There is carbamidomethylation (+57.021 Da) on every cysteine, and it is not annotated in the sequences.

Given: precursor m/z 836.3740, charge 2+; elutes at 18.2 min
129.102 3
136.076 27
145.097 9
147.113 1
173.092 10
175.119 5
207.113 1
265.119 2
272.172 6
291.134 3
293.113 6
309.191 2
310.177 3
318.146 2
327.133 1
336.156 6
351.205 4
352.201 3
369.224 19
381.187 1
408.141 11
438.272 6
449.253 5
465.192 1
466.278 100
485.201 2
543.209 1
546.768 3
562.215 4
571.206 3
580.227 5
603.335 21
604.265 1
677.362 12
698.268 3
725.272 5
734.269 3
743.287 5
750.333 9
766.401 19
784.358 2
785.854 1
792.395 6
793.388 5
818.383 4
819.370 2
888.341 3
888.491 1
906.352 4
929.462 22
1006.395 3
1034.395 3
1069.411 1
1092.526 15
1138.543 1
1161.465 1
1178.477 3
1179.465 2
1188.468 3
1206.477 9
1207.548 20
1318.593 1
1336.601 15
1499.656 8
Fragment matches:
175.119 → y1
272.172 → y2
369.224 → y3
466.278 → y4
603.335 → y5
766.401 → y6
929.462 → y7
1092.526 → y8
546.768 → y8++
1207.548 → y9
1336.601 → y10
1499.656 → y11
750.333 → y11++
785.854 → y12++
173.092 → b2
336.156 → b3
465.192 → b4
580.227 → b5
743.287 → b6
906.352 → b7
1069.411 → b8
1206.477 → b9
352.201 → y3-NH3
449.253 → y4-NH3
1318.593 → y10-H2O
318.146 → b3-H2O
562.215 → b5-H2O
725.272 → b6-H2O
888.341 → b7-H2O
1188.468 → b9-H2O
145.097 → a2
1178.477 → a9
265.119 → YE-CO internal
293.113 → YE internal
327.133 → YY internal
408.141 → YED internal
571.206 → YEDY internal
136.076 → imm. Y
Proposed peptides:
* TAYEDYYYHPPPR (prob. 99%)
Molecular formula: C79H102N18O23
Calculated mass: 1670.7365 Da
Precursor mass error: -1.8 ppm
Explained intensity: 84%
Bonds covered: 12 of 12
Protein: Heterogeneous nuclear ribonucleoprotein R (HNRNPR, O43390)
Position in protein: 429-441
Measured neutral mass: 1670.733 Da
Residues whose order the peaks leave open: none

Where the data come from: Material from Homo sapiens was analysed. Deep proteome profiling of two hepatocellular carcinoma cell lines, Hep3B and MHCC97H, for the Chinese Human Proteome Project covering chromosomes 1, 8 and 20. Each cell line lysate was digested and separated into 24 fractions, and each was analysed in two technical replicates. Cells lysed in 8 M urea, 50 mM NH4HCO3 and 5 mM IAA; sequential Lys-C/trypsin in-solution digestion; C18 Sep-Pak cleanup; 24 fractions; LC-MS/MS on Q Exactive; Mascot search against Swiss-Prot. Fragmentation was carried out by HCD.